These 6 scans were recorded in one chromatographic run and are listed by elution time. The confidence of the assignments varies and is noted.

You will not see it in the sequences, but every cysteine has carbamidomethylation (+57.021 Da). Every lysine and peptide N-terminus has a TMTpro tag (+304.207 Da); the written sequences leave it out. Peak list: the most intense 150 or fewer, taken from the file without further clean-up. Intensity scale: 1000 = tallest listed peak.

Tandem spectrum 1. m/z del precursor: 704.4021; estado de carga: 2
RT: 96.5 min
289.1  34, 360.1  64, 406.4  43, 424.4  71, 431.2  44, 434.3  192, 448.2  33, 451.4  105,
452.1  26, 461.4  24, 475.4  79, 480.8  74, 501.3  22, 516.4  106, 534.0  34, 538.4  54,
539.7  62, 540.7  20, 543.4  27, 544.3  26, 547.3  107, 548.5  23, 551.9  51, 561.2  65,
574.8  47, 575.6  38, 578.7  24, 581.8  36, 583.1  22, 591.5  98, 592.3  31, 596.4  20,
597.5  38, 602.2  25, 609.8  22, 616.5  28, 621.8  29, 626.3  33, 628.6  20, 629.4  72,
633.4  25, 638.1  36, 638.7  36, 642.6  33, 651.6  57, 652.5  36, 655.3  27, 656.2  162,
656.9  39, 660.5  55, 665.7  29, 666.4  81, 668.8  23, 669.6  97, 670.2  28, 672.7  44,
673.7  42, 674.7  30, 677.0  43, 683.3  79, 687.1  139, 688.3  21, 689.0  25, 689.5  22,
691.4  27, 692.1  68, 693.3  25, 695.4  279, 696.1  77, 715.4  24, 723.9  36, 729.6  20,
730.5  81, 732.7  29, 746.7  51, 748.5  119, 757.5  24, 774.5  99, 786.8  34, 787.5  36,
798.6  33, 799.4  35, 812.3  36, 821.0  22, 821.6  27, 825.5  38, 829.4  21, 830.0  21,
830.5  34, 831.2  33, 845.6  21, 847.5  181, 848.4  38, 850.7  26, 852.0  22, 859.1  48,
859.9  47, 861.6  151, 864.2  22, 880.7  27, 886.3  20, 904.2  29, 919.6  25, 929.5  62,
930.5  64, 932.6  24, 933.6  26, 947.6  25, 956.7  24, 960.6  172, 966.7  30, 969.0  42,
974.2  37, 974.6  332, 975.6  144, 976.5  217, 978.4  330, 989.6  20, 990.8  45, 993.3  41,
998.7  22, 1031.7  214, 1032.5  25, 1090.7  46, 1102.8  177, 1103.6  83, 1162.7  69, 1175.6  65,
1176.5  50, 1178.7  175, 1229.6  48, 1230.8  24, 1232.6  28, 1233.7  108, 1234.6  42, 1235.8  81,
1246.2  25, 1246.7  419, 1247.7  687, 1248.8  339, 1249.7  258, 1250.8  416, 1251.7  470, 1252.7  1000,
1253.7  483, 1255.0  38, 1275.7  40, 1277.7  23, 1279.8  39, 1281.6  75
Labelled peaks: 406.4 -> a1, 434.3 -> b1, 547.3 -> b2, 548.5 -> b2 isotope, 616.5 -> b3-H2O, 660.5 -> y6, 695.4 -> p-H2O++, 730.5 -> b4-H2O, 748.5 -> b4, 757.5 -> y7-NH3, 774.5 -> y7, 847.5 -> b5, 848.4 -> b5 isotope, 861.6 -> y8, 956.7 -> y9-H2O, 960.6 -> b6, 974.6 -> y9, 975.6 -> y9 isotope, 1031.7 -> b7, 1032.5 -> b7 isotope, 1102.8 -> b8, 1103.6 -> b8 isotope, 1233.7 -> b9, 1234.6 -> b9 isotope
Top candidate: ELSNVLAAMR (99%)

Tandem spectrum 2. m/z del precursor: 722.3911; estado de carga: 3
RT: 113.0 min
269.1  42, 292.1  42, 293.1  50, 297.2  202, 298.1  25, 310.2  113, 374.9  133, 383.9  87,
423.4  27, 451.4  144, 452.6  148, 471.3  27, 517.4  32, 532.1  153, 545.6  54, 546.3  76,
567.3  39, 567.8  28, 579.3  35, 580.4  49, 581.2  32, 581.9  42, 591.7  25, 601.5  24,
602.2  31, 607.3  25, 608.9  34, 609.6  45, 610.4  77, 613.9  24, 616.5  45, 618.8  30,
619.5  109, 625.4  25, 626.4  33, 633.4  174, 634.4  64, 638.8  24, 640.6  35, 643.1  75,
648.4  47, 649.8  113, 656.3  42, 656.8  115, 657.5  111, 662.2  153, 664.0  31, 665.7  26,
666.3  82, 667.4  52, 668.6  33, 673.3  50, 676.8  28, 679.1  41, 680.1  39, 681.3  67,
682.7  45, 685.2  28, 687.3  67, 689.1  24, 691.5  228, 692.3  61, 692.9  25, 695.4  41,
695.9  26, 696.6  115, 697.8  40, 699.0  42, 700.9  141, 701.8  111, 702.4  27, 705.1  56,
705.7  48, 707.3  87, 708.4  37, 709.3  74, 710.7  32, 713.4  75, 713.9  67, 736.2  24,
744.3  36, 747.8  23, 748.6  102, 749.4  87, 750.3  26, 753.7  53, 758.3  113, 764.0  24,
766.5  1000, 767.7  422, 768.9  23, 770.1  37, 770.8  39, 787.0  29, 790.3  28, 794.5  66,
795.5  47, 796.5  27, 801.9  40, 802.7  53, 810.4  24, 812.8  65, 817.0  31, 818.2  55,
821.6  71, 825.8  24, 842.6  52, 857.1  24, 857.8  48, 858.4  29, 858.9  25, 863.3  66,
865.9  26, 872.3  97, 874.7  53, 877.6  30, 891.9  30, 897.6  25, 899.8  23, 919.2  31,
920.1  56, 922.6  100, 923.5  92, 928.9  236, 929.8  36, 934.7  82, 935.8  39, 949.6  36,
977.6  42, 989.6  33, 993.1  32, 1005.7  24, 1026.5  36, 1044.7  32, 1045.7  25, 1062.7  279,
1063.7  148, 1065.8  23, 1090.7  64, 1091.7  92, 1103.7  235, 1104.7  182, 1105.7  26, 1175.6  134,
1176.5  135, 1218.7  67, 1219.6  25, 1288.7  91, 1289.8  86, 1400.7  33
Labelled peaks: 310.2 -> y2, 383.9 -> b4++, 423.4 -> y3, 532.1 -> b7++, 633.4 -> y5, 634.4 -> y5 isotope, 702.4 -> y6-H2O, 766.5 -> b4, 767.7 -> b4 isotope, 872.3 -> b14++, 928.9 -> b15++, 934.7 -> b6, 935.8 -> b6 isotope, 949.6 -> y8, 1044.7 -> b7-H2O, 1062.7 -> b7, 1063.7 -> b7 isotope, 1103.7 -> y10, 1104.7 -> y10 isotope
Top candidate: FQSVPAQPGQTSPLLQY (99%)

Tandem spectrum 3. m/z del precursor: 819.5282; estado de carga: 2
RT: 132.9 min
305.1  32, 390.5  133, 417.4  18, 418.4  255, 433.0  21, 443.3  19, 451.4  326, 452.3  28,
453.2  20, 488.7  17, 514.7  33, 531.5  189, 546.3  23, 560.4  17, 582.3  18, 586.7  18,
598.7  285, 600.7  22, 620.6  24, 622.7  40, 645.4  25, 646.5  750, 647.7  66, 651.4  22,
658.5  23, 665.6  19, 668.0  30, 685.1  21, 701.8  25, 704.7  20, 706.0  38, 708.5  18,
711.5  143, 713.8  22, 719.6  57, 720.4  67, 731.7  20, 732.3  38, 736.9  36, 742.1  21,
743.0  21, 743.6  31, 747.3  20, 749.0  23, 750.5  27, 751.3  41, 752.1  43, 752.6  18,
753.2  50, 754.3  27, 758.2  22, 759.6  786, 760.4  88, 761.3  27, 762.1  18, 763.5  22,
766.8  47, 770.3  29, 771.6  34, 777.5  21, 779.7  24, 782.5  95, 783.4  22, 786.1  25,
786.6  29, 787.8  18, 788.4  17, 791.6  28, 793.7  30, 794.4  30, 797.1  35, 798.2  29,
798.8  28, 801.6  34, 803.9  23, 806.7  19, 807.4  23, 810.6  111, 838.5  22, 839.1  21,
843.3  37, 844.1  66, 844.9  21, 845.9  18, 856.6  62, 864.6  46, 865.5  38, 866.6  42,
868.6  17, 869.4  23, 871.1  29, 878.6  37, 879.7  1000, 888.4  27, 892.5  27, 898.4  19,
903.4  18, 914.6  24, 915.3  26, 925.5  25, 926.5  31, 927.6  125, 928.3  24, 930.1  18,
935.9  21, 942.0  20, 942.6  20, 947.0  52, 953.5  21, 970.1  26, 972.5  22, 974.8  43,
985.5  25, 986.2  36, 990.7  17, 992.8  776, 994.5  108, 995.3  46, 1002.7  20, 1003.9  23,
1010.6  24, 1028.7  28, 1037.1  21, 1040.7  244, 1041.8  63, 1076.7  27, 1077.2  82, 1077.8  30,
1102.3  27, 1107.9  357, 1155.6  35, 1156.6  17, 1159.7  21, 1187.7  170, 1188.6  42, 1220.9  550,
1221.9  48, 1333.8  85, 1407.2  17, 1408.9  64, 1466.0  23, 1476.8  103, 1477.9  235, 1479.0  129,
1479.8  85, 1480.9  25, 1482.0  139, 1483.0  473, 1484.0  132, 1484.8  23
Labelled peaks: 390.5 -> a1, 418.4 -> b1, 451.4 -> y1, 452.3 -> y1 isotope, 531.5 -> b2, 646.5 -> b3, 647.7 -> b3 isotope, 711.5 -> y3, 759.6 -> b4, 760.4 -> b4 isotope, 782.5 -> y4, 783.4 -> y4 isotope, 810.6 -> p-H2O++, 856.6 -> b5, 879.7 -> y5, 927.6 -> b6, 992.8 -> y6, 1040.7 -> b7, 1041.8 -> b7 isotope, 1107.9 -> y7, 1187.7 -> b8, 1188.6 -> b8 isotope, 1220.9 -> y8, 1221.9 -> y8 isotope
Top candidate: IIDLPALFK (99%)

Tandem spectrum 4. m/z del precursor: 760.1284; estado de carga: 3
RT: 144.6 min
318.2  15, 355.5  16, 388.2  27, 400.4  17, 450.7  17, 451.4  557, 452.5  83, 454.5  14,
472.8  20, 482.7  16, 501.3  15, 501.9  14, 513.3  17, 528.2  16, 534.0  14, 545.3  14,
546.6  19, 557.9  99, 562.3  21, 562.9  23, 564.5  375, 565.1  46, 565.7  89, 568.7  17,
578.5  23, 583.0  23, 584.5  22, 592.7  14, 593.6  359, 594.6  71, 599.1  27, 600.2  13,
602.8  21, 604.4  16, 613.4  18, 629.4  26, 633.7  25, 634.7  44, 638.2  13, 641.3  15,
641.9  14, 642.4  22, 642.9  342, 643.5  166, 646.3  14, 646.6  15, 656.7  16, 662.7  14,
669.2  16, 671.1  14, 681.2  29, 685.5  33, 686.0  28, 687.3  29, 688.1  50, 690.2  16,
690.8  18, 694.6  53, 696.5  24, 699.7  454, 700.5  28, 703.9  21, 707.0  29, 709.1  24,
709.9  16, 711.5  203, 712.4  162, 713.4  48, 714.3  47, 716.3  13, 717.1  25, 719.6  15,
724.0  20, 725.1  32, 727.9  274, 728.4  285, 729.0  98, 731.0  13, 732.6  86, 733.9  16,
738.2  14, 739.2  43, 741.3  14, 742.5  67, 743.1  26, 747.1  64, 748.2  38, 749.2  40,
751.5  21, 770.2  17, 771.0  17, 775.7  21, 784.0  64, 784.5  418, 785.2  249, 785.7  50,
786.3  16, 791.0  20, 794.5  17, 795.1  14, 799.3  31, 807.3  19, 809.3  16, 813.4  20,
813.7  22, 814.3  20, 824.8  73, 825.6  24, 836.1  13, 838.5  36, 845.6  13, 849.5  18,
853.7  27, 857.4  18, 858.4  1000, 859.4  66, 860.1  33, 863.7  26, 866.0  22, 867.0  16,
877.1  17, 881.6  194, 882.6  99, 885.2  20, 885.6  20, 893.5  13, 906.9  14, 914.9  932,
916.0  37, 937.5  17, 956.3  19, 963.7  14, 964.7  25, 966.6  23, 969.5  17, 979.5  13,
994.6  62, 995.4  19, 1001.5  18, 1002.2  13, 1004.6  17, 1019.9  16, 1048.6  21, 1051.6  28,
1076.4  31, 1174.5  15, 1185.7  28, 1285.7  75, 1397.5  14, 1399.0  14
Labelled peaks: 451.4 -> y1, 452.5 -> y1 isotope, 557.9 -> b8++, 564.5 -> y2, 583.0 -> y8++, 593.6 -> b9++, 642.9 -> b10++, 699.7 -> b11++, 711.5 -> y3, 727.9 -> b12++, 732.6 -> b4, 784.5 -> b13++, 858.4 -> b14++, 881.6 -> y5, 882.6 -> y5 isotope, 914.9 -> b15++, 994.6 -> y6, 1185.7 -> b9
Top candidate: AVQQ[+0.9840]PDGLAVLGIFLK (70%); else AVQ[+0.9840]QPDGLAVLGIFLK (25%)

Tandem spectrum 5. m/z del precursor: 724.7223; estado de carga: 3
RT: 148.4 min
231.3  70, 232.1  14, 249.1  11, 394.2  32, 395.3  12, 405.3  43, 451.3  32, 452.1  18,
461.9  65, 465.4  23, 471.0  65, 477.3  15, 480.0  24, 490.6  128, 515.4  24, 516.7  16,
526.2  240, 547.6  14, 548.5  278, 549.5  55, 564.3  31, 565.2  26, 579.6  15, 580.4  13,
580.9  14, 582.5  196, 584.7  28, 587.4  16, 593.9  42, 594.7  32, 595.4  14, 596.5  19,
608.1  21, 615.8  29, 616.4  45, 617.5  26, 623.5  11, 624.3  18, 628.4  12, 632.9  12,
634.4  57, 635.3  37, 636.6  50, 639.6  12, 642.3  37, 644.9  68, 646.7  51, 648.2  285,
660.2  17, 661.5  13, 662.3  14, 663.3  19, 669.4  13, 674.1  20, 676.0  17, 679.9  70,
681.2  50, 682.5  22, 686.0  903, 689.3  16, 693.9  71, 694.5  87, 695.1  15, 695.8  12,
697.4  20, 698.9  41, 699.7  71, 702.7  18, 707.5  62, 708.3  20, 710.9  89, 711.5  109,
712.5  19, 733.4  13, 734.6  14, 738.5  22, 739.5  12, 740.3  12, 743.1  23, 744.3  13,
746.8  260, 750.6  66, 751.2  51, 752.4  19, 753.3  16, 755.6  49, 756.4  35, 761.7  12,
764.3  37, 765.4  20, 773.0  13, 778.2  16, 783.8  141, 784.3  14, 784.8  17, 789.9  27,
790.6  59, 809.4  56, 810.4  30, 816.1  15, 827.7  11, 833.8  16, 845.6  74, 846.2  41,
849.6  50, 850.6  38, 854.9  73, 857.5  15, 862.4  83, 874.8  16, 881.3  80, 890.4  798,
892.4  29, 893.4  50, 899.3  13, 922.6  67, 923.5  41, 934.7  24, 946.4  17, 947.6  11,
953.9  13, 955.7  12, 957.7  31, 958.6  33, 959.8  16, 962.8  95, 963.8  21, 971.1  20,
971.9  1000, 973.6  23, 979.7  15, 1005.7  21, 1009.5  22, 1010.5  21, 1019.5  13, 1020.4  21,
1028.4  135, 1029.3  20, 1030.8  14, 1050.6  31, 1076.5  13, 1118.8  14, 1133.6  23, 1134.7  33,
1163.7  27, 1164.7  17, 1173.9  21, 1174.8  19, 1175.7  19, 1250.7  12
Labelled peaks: 231.3 -> y2, 394.2 -> y3, 465.4 -> y4, 490.6 -> b7++, 526.2 -> b8++, 582.5 -> b9++, 710.9 -> b11++, 738.5 -> b4, 739.5 -> b4 isotope, 746.8 -> b12++, 809.4 -> b5, 810.4 -> b5 isotope, 881.3 -> y8, 890.4 -> b15++, 922.6 -> b6, 923.5 -> b6 isotope, 962.8 -> b16-H2O++, 971.9 -> b16++, 1009.5 -> y9, 1028.4 -> b17++, 1050.6 -> b8, 1163.7 -> b9, 1164.7 -> b9 isotope
Top candidate: FQSAAIGALQEASEAYLV (90%)

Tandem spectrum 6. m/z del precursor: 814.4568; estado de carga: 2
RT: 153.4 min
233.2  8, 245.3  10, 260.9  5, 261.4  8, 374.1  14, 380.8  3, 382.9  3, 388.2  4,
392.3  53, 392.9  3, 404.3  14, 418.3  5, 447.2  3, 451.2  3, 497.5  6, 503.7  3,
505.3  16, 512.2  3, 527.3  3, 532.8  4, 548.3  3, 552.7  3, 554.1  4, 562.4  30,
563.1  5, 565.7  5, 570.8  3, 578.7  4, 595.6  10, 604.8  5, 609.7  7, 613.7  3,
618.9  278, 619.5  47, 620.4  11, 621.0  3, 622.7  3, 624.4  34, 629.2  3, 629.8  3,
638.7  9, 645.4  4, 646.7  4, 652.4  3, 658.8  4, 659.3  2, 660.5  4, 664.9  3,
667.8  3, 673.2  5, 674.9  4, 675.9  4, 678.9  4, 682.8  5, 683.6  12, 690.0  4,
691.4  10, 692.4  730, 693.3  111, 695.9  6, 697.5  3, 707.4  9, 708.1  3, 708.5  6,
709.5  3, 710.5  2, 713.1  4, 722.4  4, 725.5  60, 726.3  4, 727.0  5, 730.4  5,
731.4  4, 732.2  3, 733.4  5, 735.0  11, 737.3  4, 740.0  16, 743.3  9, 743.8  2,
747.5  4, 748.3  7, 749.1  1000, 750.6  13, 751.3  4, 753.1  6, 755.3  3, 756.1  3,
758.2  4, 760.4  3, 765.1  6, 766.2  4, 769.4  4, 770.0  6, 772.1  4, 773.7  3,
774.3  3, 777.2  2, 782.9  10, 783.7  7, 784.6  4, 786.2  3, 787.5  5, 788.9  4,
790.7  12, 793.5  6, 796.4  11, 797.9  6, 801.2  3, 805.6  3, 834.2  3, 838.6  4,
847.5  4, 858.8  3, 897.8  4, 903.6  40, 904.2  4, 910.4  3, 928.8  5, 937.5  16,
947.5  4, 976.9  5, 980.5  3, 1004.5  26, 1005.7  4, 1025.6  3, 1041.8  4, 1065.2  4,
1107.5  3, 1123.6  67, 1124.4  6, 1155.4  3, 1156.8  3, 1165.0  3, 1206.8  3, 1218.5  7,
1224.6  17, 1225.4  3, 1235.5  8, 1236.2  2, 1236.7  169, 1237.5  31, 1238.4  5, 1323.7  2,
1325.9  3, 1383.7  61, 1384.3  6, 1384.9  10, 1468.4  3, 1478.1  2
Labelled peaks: 392.3 -> y3, 624.4 -> b3, 725.5 -> b4, 903.6 -> y7, 1004.5 -> y8, 1005.7 -> y8 isotope, 1123.6 -> b7, 1124.4 -> b7 isotope, 1236.7 -> b8, 1383.7 -> b9
Top candidate: VGYTPDWIFLL (90%)

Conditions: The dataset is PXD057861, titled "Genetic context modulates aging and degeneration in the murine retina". The material is from Mus musculus. Experimental condition: material: retina; mixed conditions: nine mouse strains at 4, 12 and 18 months, both sexes, plus pooled carrier channel. Cleavage enzyme: trypsin. Fragmentation by CID; spectra measured on Orbitrap Eclipse. Low-resolution MS/MS; allow 0.5 m/z on fragment masses.